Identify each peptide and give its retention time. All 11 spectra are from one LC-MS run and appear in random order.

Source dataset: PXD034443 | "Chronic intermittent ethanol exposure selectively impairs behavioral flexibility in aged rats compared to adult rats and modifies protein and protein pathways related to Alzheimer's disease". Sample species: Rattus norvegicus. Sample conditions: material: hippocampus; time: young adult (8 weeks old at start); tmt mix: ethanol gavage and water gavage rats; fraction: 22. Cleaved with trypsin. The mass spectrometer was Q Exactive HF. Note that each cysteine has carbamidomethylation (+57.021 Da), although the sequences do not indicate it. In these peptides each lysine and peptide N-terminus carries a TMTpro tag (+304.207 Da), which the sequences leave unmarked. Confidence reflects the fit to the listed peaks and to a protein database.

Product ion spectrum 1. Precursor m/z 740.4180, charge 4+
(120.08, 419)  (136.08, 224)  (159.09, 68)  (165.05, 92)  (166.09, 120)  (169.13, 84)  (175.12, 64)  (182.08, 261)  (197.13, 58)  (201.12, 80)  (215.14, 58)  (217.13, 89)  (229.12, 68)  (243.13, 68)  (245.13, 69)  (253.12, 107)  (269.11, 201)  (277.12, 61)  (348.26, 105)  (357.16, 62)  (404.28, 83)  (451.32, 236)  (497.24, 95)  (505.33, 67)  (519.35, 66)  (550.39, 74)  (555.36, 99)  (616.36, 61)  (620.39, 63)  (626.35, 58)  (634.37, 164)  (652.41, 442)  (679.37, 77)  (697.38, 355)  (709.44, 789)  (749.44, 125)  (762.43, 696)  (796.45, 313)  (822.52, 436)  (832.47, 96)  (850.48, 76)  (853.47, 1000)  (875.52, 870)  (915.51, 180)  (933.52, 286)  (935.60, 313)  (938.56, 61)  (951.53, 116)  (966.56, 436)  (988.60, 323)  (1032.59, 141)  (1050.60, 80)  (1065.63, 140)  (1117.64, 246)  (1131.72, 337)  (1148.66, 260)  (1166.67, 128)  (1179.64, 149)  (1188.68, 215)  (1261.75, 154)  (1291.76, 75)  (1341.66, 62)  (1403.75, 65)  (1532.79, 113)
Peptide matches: {"FSSAVGLVTIVECCPVLLGPPLLGR": "99%"}
What each peak is: 120.08 -> Imm-F | 169.13 -> internal-PV-CO | 175.12 -> y1 | 197.13 -> internal-PV | 201.12 -> internal-VT | 215.14 -> internal-TI | 229.12 -> internal-VE | 357.16 -> internal-CPV | 555.36 -> y5 | 626.35 -> b3 | 652.41 -> y6 | 679.37 -> b4-H2O | 697.38 -> b4 | 709.44 -> y7 | 796.45 -> b5 | 822.52 -> y8 | 853.47 -> b6 | 935.60 -> y9 | 938.56 -> a7 | 966.56 -> b7 | 1065.63 -> b8 | 1131.72 -> y11 | 1148.66 -> b9-H2O | 1166.67 -> b9 | 1261.75 -> b10-H2O | 1291.76 -> y12
Elution time: 106.0 minutes

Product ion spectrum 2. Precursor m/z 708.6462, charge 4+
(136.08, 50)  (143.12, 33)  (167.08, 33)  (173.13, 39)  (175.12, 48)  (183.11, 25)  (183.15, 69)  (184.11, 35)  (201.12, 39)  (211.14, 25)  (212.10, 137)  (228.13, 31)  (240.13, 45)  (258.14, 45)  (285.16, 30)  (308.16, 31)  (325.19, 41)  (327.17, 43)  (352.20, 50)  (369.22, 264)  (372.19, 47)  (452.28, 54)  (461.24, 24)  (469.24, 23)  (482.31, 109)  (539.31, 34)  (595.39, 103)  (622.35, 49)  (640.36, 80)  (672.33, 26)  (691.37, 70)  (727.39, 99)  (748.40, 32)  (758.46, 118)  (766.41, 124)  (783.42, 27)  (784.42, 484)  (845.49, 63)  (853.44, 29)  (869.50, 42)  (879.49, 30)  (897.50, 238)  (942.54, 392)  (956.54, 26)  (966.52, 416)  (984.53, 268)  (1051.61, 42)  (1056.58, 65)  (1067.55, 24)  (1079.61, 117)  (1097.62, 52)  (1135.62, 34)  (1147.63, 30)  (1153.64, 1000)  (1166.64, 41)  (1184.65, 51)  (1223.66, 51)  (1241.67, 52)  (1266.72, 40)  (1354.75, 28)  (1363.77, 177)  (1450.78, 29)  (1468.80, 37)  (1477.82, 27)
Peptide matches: {"FSTSGLSISGLNPLPNPSYLLPPR": "99%"}
What each peak is: 136.08 -> Imm-Y | 173.13 -> internal-LS-CO | 175.12 -> y1 | 183.11 -> internal-LS-H2O | 183.15 -> internal-PL-CO | 184.11 -> internal-NP-CO | 201.12 -> internal-LS | 211.14 -> internal-PL | 212.10 -> internal-NP | 228.13 -> internal-LN | 240.13 -> internal-SGL-H2O | 258.14 -> internal-SGL | 285.16 -> internal-GLN | 325.19 -> internal-LNP | 352.20 -> y3-NH3 | 369.22 -> y3 | 372.19 -> internal-SGLN | 452.28 -> b1 | 461.24 -> internal-PSYL | 482.31 -> y4 | 539.31 -> b2 | 595.39 -> y5 | 622.35 -> b3-H2O | 640.36 -> b3 | 672.33 -> internal-PNPSYL | 727.39 -> b4 | 758.46 -> y6 | 766.41 -> b5-H2O | 784.42 -> b5 | 845.49 -> y7 | 869.50 -> a6 | 879.49 -> b6-H2O | 897.50 -> b6 | 942.54 -> y8 | 956.54 -> a7 | 966.52 -> b7-H2O | 984.53 -> b7 | 1056.58 -> y9 | 1079.61 -> b8-H2O | 1097.62 -> b8 | 1135.62 -> y10-H2O | 1153.64 -> y10 | 1166.64 -> b9-H2O | 1184.65 -> b9 | 1223.66 -> b10-H2O | 1241.67 -> b10 | 1266.72 -> y11 | 1354.75 -> b11 | 1363.77 -> y12 | 1450.78 -> b12-H2O | 1468.80 -> b12 | 1477.82 -> y13
Elution time: 100.8 minutes

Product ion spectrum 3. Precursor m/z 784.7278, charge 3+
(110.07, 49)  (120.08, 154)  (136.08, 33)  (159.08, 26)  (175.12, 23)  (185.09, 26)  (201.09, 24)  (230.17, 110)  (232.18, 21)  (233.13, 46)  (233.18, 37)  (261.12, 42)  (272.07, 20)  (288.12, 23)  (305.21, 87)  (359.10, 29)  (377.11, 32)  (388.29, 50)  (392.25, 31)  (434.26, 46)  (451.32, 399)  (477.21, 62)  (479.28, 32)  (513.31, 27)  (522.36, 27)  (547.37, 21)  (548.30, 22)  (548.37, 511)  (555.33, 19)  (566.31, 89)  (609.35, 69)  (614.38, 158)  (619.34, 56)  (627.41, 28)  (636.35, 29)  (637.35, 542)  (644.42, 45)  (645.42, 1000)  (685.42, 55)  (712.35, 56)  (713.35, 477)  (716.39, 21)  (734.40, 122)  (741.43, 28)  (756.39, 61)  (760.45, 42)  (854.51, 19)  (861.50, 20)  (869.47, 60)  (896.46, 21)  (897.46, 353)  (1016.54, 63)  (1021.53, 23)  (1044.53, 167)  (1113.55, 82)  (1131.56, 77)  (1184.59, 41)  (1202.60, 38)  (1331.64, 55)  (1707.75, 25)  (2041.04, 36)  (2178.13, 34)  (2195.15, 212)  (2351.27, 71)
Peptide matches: {"SSSAPYFSAECTDPPK": "99%"}
What each peak is: 120.08 -> Imm-F | 136.08 -> Imm-Y | 159.08 -> internal-SA | 201.09 -> internal-AE | 233.13 -> internal-PY-CO | 261.12 -> internal-PY | 288.12 -> internal-SAE | 305.21 -> whole tag | 359.10 -> internal-CTD-H2O | 377.11 -> internal-CTD | 392.25 -> b1 | 451.32 -> y1 | 479.28 -> b2 | 548.30 -> b3-H2O | 548.37 -> y2 | 566.31 -> b3 | 609.35 -> a4 | 619.34 -> b4-H2O | 627.41 -> y3-H2O | 637.35 -> b4 | 645.42 -> y3 | 716.39 -> b5-H2O | 734.40 -> b5 | 760.45 -> y4 | 861.50 -> y5 | 869.47 -> a6 | 897.46 -> b6 | 1016.54 -> a7 | 1021.53 -> y6 | 1044.53 -> b7 | 1113.55 -> b8-H2O | 1131.56 -> b8 | 1184.59 -> b9-H2O | 1202.60 -> b9 | 1331.64 -> b10 | 1707.75 -> b13
Elution time: 57.6 minutes

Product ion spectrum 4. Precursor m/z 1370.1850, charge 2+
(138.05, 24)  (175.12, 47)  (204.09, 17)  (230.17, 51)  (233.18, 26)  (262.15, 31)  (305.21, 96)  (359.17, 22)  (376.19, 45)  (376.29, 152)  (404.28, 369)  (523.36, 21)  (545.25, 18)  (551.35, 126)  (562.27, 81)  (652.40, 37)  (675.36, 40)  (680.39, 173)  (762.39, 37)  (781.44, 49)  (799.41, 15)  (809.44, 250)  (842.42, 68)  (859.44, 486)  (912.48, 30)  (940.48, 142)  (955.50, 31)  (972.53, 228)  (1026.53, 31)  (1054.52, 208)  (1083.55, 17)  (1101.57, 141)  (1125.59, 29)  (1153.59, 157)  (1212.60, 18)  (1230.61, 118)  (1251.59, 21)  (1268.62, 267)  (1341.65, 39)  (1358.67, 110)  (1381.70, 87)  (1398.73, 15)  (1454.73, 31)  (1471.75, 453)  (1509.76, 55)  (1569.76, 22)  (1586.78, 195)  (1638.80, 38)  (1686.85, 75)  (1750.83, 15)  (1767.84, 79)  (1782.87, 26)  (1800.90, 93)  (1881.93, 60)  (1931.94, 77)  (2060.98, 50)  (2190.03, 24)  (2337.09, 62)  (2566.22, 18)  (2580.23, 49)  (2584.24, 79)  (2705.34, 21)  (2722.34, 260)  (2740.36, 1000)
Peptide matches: {"VFEEMNVDLQEELPSLWNSR": "99%"}
What each peak is: 175.12 -> y1 | 262.15 -> y2 | 305.21 -> whole tag | 359.17 -> y3-NH3 | 376.19 -> y3 | 376.29 -> a1 | 404.28 -> b1 | 523.36 -> a2 | 545.25 -> y4-NH3 | 551.35 -> b2 | 562.27 -> y4 | 652.40 -> a3 | 675.36 -> y5 | 680.39 -> b3 | 762.39 -> y6 | 781.44 -> a4 | 809.44 -> b4 | 842.42 -> y7-NH3 | 859.44 -> y7 | 912.48 -> a5 | 940.48 -> b5 | 955.50 -> y8-NH3 | 972.53 -> y8 | 1026.53 -> a6 | 1054.52 -> b6 | 1083.55 -> y9-H2O | 1101.57 -> y9 | 1125.59 -> a7 | 1153.59 -> b7 | 1212.60 -> y10-H2O | 1230.61 -> y10 | 1251.59 -> b8-NH3 | 1268.62 -> b8 | 1341.65 -> y11-NH3 | 1358.67 -> y11 | 1381.70 -> b9 | 1454.73 -> y12-NH3 | 1471.75 -> y12 | 1509.76 -> b10 | 1569.76 -> y13-NH3 | 1586.78 -> y13 | 1638.80 -> b11 | 1750.83 -> b12-NH3 | 1767.84 -> b12 | 1782.87 -> y15-NH3
Elution time: 101.9 minutes

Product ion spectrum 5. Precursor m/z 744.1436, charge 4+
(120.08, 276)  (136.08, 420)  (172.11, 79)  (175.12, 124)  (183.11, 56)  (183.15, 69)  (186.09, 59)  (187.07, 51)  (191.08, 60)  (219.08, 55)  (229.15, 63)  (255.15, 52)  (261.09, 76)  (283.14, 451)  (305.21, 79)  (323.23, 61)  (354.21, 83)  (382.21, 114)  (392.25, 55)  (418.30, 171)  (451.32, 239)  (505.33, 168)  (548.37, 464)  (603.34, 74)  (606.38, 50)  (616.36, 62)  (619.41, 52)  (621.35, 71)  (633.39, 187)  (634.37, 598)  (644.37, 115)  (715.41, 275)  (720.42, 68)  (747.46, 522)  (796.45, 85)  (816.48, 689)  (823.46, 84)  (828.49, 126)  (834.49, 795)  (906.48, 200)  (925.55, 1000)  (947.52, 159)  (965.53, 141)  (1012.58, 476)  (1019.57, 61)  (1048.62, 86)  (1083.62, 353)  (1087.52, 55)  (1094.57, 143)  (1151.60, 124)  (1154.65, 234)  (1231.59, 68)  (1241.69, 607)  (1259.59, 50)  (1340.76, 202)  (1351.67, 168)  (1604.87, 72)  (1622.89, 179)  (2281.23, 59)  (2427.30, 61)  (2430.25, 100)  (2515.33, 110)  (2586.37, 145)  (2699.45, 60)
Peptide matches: {"ISEISMEGAEPGQVSAASPLANLIER": "99%"}
What each peak is: 175.12 -> y1 | 186.09 -> internal-GQ | 187.07 -> internal-EG | 191.08 -> internal-SM-CO | 219.08 -> internal-SM | 261.09 -> internal-ME | 283.14 -> internal-PGQ | 305.21 -> whole tag | 382.21 -> internal-PGQV | 418.30 -> b1 | 505.33 -> b2 | 606.38 -> a3 | 616.36 -> b3-H2O | 634.37 -> b3 | 644.37 -> y5 | 715.41 -> y6 | 747.46 -> b4 | 816.48 -> b5-H2O | 828.49 -> y7 | 834.49 -> b5 | 925.55 -> y8 | 947.52 -> b6-H2O | 965.53 -> b6 | 1012.58 -> y9 | 1083.62 -> y10 | 1094.57 -> b7 | 1151.60 -> b8 | 1154.65 -> y11 | 1241.69 -> y12 | 1340.76 -> y13 | 1351.67 -> b10 | 1604.87 -> y16-H2O | 1622.89 -> y16
Elution time: 94.3 minutes

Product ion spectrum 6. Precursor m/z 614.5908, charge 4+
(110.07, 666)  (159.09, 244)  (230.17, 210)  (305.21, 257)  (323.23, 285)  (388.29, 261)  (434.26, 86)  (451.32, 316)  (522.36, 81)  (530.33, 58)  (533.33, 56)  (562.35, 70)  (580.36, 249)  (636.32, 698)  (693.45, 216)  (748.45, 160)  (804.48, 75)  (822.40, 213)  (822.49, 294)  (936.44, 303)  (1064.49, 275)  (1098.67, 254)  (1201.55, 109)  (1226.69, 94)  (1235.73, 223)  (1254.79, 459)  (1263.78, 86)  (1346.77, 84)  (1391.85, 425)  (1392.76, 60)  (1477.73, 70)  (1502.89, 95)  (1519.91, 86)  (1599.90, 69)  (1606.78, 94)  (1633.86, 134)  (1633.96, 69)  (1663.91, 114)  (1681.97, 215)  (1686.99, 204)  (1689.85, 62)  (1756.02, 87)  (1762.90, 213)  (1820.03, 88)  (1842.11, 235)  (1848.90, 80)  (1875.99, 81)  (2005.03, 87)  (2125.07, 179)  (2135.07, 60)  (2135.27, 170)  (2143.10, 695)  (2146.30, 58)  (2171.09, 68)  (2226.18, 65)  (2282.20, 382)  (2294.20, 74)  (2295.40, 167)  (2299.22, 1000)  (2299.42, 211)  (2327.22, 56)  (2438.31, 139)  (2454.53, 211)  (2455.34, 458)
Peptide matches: {"ESDWNQHKELEK": "99%"}
What each peak is: 110.07 -> Imm-H | 159.09 -> Imm-W | 305.21 -> whole tag | 434.26 -> b1 | 451.32 -> y1 | 562.35 -> y2-H2O | 580.36 -> y2 | 636.32 -> b3 | 693.45 -> y3 | 804.48 -> y4-H2O | 822.40 -> b4 | 822.49 -> y4 | 936.44 -> b5 | 1064.49 -> b6 | 1201.55 -> b7 | 1254.79 -> y5 | 1391.85 -> y6 | 1502.89 -> y7-NH3 | 1519.91 -> y7 | 1633.86 -> b8 | 1633.96 -> y8 | 1762.90 -> b9 | 1820.03 -> y9 | 1875.99 -> b10 | 2005.03 -> b11 | 2455.34 -> precursor
Elution time: 40.0 minutes

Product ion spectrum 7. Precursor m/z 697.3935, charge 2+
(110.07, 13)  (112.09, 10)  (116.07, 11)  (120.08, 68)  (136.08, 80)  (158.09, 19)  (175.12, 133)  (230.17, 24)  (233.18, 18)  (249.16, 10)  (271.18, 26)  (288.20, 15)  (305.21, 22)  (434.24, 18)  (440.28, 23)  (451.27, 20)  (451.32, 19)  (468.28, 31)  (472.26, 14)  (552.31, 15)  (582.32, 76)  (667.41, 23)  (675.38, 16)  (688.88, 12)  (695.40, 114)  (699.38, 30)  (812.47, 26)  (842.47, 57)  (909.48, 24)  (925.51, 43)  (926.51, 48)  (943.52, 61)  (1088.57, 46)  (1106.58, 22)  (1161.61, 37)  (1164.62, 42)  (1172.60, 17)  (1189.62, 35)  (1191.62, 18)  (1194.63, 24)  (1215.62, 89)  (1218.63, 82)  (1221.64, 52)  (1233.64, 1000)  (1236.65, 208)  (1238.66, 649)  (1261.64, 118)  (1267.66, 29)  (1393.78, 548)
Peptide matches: {"YNIFTYLR": "99%"}
What each peak is: 112.09 -> Imm-R-NH3 | 120.08 -> Imm-F | 136.08 -> Imm-Y | 158.09 -> y1-NH3 | 175.12 -> y1 | 271.18 -> y2-NH3 | 288.20 -> y2 | 305.21 -> whole tag | 434.24 -> y3-NH3 | 440.28 -> a1 | 451.27 -> y3 | 468.28 -> b1 | 552.31 -> y4 | 582.32 -> b2 | 667.41 -> a3 | 688.88 -> precursor-NH3 2+ | 695.40 -> b3 | 699.38 -> y5 | 812.47 -> y6 | 842.47 -> b4 | 909.48 -> y7-NH3 | 925.51 -> b5-H2O | 926.51 -> y7 | 943.52 -> b5 | 1088.57 -> b6-H2O | 1106.58 -> b6 | 1393.78 -> precursor
Elution time: 84.8 minutes

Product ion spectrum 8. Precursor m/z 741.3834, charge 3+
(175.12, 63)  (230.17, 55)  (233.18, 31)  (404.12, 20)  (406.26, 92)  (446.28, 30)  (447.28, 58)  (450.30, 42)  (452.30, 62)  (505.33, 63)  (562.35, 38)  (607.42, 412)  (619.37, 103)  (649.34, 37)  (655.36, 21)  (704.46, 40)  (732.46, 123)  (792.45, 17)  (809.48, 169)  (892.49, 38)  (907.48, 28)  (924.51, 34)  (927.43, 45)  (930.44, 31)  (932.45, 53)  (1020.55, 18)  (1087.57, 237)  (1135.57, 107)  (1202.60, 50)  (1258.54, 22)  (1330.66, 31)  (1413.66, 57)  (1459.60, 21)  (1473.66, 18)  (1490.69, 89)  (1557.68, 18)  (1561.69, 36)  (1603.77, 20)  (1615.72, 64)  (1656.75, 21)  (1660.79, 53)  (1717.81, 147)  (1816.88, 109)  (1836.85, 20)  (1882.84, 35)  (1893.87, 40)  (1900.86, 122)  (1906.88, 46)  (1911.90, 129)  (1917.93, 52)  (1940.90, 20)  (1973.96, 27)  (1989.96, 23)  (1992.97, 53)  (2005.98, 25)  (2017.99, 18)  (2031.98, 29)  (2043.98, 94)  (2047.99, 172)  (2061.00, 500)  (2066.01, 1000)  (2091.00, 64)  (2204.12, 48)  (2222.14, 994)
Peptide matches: {"TVGGICQDYDSDKR": "99%"}
What each peak is: 175.12 -> y1 | 404.12 -> internal-CQD | 406.26 -> b1 | 505.33 -> b2 | 562.35 -> b3 | 607.42 -> y2 | 619.37 -> b4 | 704.46 -> a5 | 732.46 -> b5 | 792.45 -> y4-NH3 | 809.48 -> y4 | 892.49 -> b6 | 907.48 -> y5-NH3 | 924.51 -> y5 | 1020.55 -> b7 | 1087.57 -> y6 | 1135.57 -> b8 | 1202.60 -> y7 | 1330.66 -> y8 | 1413.66 -> b10 | 1473.66 -> y9-NH3 | 1490.69 -> y9 | 1603.77 -> y10 | 1615.72 -> b12 | 1660.79 -> y11 | 1717.81 -> y12 | 1816.88 -> y13 | 2222.14 -> precursor
Elution time: 40.8 minutes

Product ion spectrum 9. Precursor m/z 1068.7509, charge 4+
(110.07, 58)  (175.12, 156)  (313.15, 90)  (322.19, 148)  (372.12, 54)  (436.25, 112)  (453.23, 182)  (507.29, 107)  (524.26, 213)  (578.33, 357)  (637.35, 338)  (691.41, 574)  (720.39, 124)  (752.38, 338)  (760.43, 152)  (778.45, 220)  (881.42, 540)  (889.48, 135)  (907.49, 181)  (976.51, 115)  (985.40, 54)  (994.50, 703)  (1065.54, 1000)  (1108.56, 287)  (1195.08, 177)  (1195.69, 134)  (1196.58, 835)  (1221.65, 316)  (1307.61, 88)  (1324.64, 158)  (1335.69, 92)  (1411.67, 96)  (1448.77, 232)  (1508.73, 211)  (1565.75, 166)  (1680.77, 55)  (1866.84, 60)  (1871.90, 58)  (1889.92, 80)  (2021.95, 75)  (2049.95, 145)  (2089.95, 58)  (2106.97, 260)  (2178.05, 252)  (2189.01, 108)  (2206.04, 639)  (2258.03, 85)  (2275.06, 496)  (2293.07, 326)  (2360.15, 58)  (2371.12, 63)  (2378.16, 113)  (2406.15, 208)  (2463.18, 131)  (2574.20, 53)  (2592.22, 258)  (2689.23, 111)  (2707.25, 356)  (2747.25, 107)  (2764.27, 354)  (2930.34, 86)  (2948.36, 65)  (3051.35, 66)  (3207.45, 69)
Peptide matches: {"MAAISESNINLCGSHCGVSIGEDGPSQMALEDLAMFR": "99%"}
What each peak is: 110.07 -> Imm-H | 175.12 -> y1 | 313.15 -> internal-PSQ | 322.19 -> y2 | 436.25 -> b1 | 453.23 -> y3 | 507.29 -> b2 | 524.26 -> y4 | 578.33 -> b3 | 637.35 -> y5 | 691.41 -> b4 | 752.38 -> y6 | 760.43 -> b5-H2O | 778.45 -> b5 | 881.42 -> y7 | 889.48 -> b6-H2O | 907.49 -> b6 | 976.51 -> b7-H2O | 1065.54 -> y9 | 1108.56 -> b8 | 1195.08 -> b20-NH3 2+ | 1196.58 -> y10 | 1221.65 -> b9 | 1307.61 -> y11-NH3 | 1324.64 -> y11 | 1335.69 -> b10 | 1411.67 -> y12 | 1448.77 -> b11 | 1508.73 -> y13 | 1565.75 -> y14 | 1680.77 -> y15 | 1866.84 -> y17 | 1871.90 -> b15-H2O | 1889.92 -> b15 | 2021.95 -> a16 | 2049.95 -> b16 | 2089.95 -> b17-NH3 | 2106.97 -> b17 | 2178.05 -> a18 | 2189.01 -> b18-NH3 | 2206.04 -> b18 | 2275.06 -> b19-H2O | 2293.07 -> b19 | 2378.16 -> a20 | 2406.15 -> b20 | 2463.18 -> b21 | 2574.20 -> b22-H2O | 2592.22 -> b22 | 2689.23 -> b23-H2O | 2707.25 -> b23 | 2747.25 -> b24-NH3 | 2764.27 -> b24 | 2930.34 -> b26-H2O | 2948.36 -> b26 | 3051.35 -> y28 | 3207.45 -> b28
Elution time: 94.5 minutes

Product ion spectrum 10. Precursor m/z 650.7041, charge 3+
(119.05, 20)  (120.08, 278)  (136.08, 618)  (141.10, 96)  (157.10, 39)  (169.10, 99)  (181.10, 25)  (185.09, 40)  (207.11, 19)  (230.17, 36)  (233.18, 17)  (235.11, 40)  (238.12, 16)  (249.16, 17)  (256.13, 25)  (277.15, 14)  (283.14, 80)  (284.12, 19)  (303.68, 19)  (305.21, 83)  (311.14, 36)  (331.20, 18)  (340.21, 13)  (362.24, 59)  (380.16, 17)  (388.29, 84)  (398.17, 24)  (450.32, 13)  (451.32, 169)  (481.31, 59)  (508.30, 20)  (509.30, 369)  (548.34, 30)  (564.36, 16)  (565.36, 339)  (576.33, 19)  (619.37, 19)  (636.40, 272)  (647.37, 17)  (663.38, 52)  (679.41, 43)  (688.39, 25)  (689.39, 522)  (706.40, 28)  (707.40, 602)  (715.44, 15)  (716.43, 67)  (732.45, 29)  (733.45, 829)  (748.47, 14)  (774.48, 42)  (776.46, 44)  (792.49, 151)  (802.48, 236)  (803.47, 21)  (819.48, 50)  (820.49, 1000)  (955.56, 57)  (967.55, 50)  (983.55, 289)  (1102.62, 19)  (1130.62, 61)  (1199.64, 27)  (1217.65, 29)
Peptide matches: {"GFPTIYFSPANK": "99%"}
What each peak is: 120.08 -> Imm-F | 136.08 -> Imm-Y | 141.10 -> internal-PA-CO | 157.10 -> internal-SP-CO | 169.10 -> internal-PA | 185.09 -> internal-SP | 207.11 -> internal-FS-CO | 235.11 -> internal-FS | 238.12 -> internal-SPA-H2O | 249.16 -> internal-IY-CO | 256.13 -> internal-SPA | 277.15 -> internal-IY | 283.14 -> internal-YF-CO | 305.21 -> whole tag | 311.14 -> internal-YF | 362.24 -> b1 | 380.16 -> internal-YFS-H2O | 398.17 -> internal-YFS | 451.32 -> y1 | 481.31 -> a2 | 509.30 -> b2 | 548.34 -> y2-NH3 | 565.36 -> y2 | 619.37 -> y3-NH3 | 636.40 -> y3 | 679.41 -> a4 | 689.39 -> b4-H2O | 707.40 -> b4 | 715.44 -> y4-H2O | 716.43 -> y4-NH3 | 733.45 -> y4 | 792.49 -> a5 | 802.48 -> b5-H2O | 820.49 -> b5 | 955.56 -> a6 | 967.55 -> y6 | 983.55 -> b6 | 1102.62 -> a7 | 1130.62 -> b7 | 1199.64 -> b8-H2O | 1217.65 -> b8
Elution time: 83.4 minutes

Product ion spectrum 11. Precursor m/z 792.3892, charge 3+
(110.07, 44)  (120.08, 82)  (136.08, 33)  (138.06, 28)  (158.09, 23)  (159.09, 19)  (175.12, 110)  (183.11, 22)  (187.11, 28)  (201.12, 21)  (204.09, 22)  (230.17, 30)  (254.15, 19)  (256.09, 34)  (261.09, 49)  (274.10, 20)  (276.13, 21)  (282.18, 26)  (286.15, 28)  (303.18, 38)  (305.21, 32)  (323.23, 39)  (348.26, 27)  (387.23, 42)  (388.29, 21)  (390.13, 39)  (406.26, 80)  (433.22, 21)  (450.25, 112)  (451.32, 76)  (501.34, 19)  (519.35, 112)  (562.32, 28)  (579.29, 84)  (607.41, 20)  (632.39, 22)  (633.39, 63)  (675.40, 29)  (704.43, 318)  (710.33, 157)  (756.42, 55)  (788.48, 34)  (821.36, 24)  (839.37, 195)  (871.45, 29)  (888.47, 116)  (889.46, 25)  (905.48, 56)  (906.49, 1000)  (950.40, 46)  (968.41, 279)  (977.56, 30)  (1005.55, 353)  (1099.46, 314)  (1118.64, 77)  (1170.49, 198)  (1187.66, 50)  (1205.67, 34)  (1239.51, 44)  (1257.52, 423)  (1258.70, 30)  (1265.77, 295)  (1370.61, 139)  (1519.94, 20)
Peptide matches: {"TLNASDVLSAMEEMEFQR": "99%"}
What each peak is: 120.08 -> Imm-F | 158.09 -> y1-NH3 | 175.12 -> y1 | 183.11 -> internal-LS-H2O | 201.12 -> internal-LS | 256.09 -> internal-ASD-H2O | 261.09 -> internal-ME | 274.10 -> internal-ASD | 276.13 -> internal-FQ | 286.15 -> y2-NH3 | 303.18 -> y2 | 305.21 -> whole tag | 390.13 -> internal-MEE | 406.26 -> b1 | 433.22 -> y3-NH3 | 450.25 -> y3 | 501.34 -> b2-H2O | 519.35 -> b2 | 579.29 -> y4 | 633.39 -> b3 | 704.43 -> b4 | 710.33 -> y5 | 821.36 -> y6-H2O | 839.37 -> y6 | 888.47 -> b6-H2O | 889.46 -> b6-NH3 | 906.49 -> b6 | 950.40 -> y7-H2O | 968.41 -> y7 | 977.56 -> a7 | 1005.55 -> b7 | 1099.46 -> y8 | 1118.64 -> b8 | 1170.49 -> y9 | 1187.66 -> b9-H2O | 1205.67 -> b9 | 1239.51 -> y10-H2O | 1257.52 -> y10 | 1258.70 -> b10-H2O | 1370.61 -> y11
Elution time: 99.5 minutes